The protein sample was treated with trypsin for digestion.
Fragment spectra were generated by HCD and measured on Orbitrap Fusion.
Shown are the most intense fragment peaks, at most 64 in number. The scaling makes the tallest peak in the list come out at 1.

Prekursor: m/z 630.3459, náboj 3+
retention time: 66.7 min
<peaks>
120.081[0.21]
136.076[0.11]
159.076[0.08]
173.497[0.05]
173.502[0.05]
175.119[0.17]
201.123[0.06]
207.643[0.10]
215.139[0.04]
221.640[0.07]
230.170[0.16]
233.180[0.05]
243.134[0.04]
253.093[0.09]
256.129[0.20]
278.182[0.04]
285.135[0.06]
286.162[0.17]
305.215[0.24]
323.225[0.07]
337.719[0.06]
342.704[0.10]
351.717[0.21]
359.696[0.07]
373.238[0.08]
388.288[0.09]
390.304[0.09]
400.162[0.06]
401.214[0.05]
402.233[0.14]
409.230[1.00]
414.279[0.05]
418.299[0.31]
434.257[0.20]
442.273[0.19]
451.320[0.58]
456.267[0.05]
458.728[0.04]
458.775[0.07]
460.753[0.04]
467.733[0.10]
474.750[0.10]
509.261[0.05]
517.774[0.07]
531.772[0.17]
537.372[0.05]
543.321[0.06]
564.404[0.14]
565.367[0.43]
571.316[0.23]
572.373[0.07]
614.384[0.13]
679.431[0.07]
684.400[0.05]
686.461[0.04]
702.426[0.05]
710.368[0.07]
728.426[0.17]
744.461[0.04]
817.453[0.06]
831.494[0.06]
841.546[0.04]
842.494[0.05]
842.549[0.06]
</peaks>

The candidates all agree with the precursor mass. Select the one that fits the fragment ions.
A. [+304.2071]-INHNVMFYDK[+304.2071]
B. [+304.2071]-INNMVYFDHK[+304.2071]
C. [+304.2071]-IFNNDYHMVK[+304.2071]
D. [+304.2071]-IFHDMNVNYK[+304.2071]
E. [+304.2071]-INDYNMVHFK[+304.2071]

Pick D, [+304.2071]-IFHDMNVNYK[+304.2071]. Matched b and y fragment ions: 2 for A, 2 for B, 3 for C, 11 for D and 2 for E.

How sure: very strong
Matched peaks:
- 120.08: imm F
- 136.08: imm Y
- 253.09: int(HD)
- 285.14: int(FH)
- 305.22: cleaved tag
- 351.72: b3++
- 390.30: a1
- 400.16: int(FHD)
- 409.23: b4++
- 418.30: b1
- 451.32: y1
- 474.75: b5++
- 531.77: b6++
- 537.37: a2
- 565.37: b2
- 614.38: y2
- 702.43: b3
- 728.43: y3
- 817.45: b4